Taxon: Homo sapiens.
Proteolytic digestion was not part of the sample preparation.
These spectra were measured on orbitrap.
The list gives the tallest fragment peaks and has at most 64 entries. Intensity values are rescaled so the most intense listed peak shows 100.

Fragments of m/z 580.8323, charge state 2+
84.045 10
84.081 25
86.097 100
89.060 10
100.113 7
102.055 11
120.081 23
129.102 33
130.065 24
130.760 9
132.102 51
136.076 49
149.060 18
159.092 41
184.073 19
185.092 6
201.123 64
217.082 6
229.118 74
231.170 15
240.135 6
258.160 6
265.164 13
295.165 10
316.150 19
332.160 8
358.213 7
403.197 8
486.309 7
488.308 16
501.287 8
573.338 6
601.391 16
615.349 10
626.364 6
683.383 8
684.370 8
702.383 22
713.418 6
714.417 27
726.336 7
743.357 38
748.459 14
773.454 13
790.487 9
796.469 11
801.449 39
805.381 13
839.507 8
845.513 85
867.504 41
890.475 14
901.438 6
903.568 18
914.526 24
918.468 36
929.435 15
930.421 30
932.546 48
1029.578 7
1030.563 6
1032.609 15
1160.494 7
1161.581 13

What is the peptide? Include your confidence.
VESPFLKEVL 0.99

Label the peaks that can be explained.
132.102 → y1
231.170 → y2
488.308 → y4
601.391 → y5
748.459 → y6
845.513 → y7
932.546 → y8
229.118 → b2
316.150 → b3
801.449 → b7
914.526 → y8-18
201.123 → a2
773.454 → a7
185.092 → SP internal
217.082 → ES internal
332.160 → SPF internal
358.213 → PFL internal
486.309 → PFLK internal
615.349 → PFLKE internal
714.417 → PFLKEV internal
84.045 → imm E-18
84.081 → imm K-17
86.097 → imm L/I
102.055 → imm E
120.081 → imm F

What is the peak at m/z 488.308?
It is y4 at m/z 488.308: the last 4 residues (KEVL), charge 1+.

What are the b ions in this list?
b2, b3 and b7.

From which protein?
Carnitine O-palmitoyltransferase 1, liver isoform (CPT1A, P50416), residues 669 to 678.